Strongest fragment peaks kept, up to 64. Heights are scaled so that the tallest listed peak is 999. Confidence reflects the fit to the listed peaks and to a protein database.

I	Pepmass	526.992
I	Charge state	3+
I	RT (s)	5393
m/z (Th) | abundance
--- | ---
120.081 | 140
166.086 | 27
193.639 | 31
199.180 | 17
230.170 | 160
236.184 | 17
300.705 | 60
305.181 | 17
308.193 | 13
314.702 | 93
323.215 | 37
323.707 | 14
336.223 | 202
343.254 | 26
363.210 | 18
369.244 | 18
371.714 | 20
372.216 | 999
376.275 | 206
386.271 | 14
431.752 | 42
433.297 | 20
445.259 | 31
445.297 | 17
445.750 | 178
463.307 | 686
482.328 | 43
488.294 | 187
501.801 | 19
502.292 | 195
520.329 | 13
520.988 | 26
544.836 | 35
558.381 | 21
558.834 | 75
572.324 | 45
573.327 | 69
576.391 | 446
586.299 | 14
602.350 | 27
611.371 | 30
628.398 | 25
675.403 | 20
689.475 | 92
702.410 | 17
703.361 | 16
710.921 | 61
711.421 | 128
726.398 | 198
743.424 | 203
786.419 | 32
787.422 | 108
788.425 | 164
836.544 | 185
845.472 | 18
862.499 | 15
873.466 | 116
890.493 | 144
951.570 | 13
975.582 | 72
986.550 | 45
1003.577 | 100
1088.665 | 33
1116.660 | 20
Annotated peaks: b4^2+ = 372.216, y2 = 463.307, y3 = 576.391, y1 = 376.275, b4 = 743.424, b4-NH3 = 726.398, b6^2+ = 502.292, y5 = 836.544, b5^2+ = 445.750, intact tag = 230.170, b5 = 890.493, imm(F) = 120.081, b5-NH3 = 873.466, b6 = 1003.577, b3^2+ = 314.702, y4 = 689.475, b7^2+ = 558.834, a6 = 975.582, b6-NH3 = 986.550, b2-NH3 = 482.328, a7 = 1088.665, b1^2+ = 193.639, b3-NH3 = 611.371, b8^2+ = 602.350, precursor-H2O^3+ = 520.988, b3 = 628.398, y3-H2O = 558.381, b7 = 1116.660, b4-H2O^2+ = 363.210, y2-H2O = 445.297, a5 = 862.499, b1 = 386.271, y6 = 951.570
Sequence: (tmt)-RLEDFLLSK(tmt)
Match probability: 90%
Mods: a TMT 6/10/11-plex tag on the N-terminus and a TMT 6/10/11-plex tag on K9 | Chemical formula: C67[13C]8H125N15[15N]2O19 | Bonds covered: 7 of 8 | Neutral mass: 1577.954 Da | Stretches of unproven order: L2-E3

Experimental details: The analysed material came from Drosophila melanogaster. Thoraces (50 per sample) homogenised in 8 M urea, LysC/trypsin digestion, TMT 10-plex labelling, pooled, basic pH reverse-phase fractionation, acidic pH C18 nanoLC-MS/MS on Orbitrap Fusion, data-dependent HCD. Experimental condition: run type: fraction series; strain: w1118; material: thorax (skeletal muscle), male; mixed conditions: age 1 week and 8 weeks; fraction: 9. The peptides result from digestion with trypsin. Instrument and fragmentation method: Orbitrap Fusion, HCD.